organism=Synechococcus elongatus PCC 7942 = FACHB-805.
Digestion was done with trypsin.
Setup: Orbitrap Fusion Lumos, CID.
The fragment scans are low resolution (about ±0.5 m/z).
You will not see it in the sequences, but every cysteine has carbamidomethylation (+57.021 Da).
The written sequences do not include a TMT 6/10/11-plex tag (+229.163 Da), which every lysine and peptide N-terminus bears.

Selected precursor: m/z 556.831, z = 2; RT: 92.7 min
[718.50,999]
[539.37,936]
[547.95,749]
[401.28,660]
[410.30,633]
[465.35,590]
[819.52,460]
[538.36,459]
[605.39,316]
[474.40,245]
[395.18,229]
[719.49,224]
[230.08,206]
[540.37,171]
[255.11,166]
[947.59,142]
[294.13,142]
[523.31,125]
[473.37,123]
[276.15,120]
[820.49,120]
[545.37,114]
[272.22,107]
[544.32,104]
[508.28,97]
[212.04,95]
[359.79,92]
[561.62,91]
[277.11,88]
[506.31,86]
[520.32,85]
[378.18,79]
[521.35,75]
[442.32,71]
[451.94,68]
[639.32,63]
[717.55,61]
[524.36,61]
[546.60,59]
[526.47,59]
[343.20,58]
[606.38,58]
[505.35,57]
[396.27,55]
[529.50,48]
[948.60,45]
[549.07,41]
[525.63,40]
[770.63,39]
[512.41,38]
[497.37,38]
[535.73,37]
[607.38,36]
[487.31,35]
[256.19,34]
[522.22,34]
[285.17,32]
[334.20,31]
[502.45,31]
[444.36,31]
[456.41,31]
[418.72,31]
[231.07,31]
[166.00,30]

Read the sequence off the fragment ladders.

Precursor neutral mass is 1111.647 Da (m/z 556.831, charge state 2+).

y ions read from the C-terminal end; the starting point is water plus a proton (19.018):
y1 166.00: +146.98 = F
y2 294.13: +128.13 = Q
y3 395.18: +101.05 = T
y4 508.28: +113.10 = L/I
Final y -> MH+: 604.37 = a gap, not read here

Reading the b ions from the N-terminus, with a proton (1.007) as the start:
b1 343.20: +342.19 = L/I with the terminal +229.16
b2 506.31: +163.11 = Y
b3 605.39: +99.08 = V
b4 718.50: +113.11 = L/I
b5 819.52: +101.02 = T
b6 947.59: +128.07 = Q
From the last b ion to the whole peptide (MH+ - H2O): 147.05 = F

This spectrum was matched to IYVLTQF, which has a computed mass of 1111.648 Da. Telling L from I takes more than these masses.

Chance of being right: 99%
Labelled peaks: 166.00 [y1], 294.13 [y2], 395.18 [y3], 508.28 [y4], 343.20 [b1], 506.31 [b2], 605.39 [b3], 718.50 [b4], 819.52 [b5], 947.59 [b6], 276.15 [y2-H2O], 378.18 [y3-NH3], 547.95 [precursor-H2O^2], 396.27 [y3 isotope], 606.38 [b3 isotope], 719.49 [b4 isotope], 820.49 [b5 isotope], 948.60 [b6 isotope]